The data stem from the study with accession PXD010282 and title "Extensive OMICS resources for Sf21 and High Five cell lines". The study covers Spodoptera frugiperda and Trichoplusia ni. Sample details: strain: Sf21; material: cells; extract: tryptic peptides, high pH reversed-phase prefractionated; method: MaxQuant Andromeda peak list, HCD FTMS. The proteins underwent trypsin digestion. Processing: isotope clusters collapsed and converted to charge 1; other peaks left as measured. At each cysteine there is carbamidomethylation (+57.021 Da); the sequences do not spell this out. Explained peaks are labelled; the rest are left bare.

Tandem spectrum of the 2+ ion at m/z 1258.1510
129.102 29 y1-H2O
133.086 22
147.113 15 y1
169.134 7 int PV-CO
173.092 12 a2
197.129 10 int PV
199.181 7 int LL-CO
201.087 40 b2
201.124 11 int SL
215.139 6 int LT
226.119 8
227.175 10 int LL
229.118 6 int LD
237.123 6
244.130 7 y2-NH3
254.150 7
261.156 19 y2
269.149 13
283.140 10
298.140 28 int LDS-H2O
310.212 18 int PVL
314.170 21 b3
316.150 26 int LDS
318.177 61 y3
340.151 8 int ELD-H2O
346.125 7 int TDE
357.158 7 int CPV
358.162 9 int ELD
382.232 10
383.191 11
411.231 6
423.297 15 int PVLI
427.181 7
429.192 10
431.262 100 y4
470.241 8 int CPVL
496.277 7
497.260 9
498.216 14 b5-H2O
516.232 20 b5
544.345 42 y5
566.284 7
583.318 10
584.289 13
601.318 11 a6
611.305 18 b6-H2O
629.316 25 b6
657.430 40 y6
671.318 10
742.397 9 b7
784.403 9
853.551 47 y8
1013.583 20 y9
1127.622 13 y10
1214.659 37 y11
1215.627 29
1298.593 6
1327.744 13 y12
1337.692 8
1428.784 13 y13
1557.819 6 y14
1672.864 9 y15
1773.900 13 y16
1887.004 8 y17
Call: AELDSLLTDETLSNCPVLILGNK
Estimated confidence: 99%
PTMs: only the fixed ones
Chemical formula: C108H183N27O39S
Calculated monoisotopic mass: 2514.2887 Da
Share of listed intensity explained: 79%
Bond coverage: 19 of 22
Observed mass: 2514.287 Da
Order not fixed by the main ion series: A1-E2, D4-S5, P16-V17